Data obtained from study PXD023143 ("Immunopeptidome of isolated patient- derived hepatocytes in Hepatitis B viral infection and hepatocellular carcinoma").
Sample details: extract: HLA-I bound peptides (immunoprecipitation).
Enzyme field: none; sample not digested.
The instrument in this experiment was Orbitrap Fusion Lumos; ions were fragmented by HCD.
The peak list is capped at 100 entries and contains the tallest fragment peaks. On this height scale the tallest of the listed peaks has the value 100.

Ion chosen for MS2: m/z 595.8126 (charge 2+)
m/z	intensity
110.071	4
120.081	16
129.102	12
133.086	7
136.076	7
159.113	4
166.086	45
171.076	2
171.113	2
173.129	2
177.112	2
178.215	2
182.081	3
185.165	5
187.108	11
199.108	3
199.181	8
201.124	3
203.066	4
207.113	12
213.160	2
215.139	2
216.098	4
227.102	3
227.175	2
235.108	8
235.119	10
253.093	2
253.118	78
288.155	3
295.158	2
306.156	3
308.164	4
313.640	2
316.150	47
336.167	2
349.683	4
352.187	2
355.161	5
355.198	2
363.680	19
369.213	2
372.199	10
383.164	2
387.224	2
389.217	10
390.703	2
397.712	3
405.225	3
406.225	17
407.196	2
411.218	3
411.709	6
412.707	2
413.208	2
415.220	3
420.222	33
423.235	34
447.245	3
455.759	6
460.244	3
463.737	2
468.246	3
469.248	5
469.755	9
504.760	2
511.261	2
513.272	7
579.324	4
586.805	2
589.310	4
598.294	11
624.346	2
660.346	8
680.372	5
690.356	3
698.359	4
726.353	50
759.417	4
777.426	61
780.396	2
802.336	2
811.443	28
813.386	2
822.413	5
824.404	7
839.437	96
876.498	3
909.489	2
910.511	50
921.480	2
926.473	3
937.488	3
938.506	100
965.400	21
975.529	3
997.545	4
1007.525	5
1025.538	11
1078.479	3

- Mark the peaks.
  166.086	y1
253.118	y2
352.187	y3
975.529	y8
216.098	b2
372.199	b3
469.248	b4
598.294	b5
726.353	b6
363.680	b6^2+
839.437	b7
420.222	b7^2+
938.506	b8
469.755	b8^2+
1025.538	b9
513.272	b9^2+
235.108	y2-H2O
822.413	b7-NH3
411.218	b7-H2O^2+
411.709	b7-NH3^2+
921.480	b8-NH3
1007.525	b9-H2O
504.760	b9-NH3^2+
698.359	a6
811.443	a7
910.511	a8
997.545	a9
586.805	prec-H2O^2+
159.113	internal-VS-CO
185.165	internal-LV-CO
187.108	internal-VS
199.108	internal-PE-CO
213.160	internal-LV
227.102	internal-PE
355.161	internal-PEQ
468.246	internal-PEQL
511.261	internal-QRPE
120.081	immonium F

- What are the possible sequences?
  SQRPEQLVSF 0.99

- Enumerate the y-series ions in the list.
  y1, y2, y3 and y8.